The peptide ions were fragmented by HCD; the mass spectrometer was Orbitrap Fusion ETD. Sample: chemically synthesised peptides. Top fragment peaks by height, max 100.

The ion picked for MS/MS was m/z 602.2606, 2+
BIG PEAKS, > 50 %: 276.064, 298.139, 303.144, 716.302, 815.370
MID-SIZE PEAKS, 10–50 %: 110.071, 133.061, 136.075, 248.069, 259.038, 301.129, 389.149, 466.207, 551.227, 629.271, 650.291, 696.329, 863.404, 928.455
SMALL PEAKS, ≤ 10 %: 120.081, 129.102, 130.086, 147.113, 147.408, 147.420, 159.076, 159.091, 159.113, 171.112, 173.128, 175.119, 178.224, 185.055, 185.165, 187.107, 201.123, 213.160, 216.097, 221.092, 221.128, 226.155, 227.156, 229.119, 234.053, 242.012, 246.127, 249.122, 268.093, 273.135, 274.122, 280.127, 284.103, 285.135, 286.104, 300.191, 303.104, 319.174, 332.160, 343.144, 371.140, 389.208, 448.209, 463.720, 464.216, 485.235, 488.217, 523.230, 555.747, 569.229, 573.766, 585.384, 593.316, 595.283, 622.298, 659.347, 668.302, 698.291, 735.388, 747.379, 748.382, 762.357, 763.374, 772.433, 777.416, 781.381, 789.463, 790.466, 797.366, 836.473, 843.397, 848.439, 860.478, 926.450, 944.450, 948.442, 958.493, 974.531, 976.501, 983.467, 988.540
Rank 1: DC[Carbamidomethyl]LVSYYHF
Estimated confidence: confident
Could also be: none close
Mods: carbamidomethylation on C2 | Molecular formula: C56H74N12O16S | Monoisotopic mass: 1202.5066 Da | Backbone bonds with an ion: 6 of 8 | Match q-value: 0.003 | Neutral mass: 1202.507 Da | Termini: one end was not made by the enzyme | Order not shown by the fragments: D1-C2, H8-F9
Marked peaks: 110.071 = imm H, 120.081 = imm F, 136.075 = imm Y, 159.113 = int. VS-28, 185.165 = int. LV-28, 187.107 = int. VS, 213.160 = int. LV, 246.127 = int. C[Carbamidomethyl]L-28, 248.069 = a2, 273.135 = int. YH-28, 274.122 = int. C[Carbamidomethyl]L, 276.064 = b2, 285.135 = y2-18, 300.191 = int. LVS, 301.129 = int. YH, 303.144 = y2, 371.140 = b3-18, 389.149 = b3, 466.207 = y3, 488.217 = b4, 551.227 = int. SYYH, 629.271 = y4, 698.291 = y5-18, 716.302 = y5, 797.366 = y6-18, 815.370 = y6, 928.455 = y7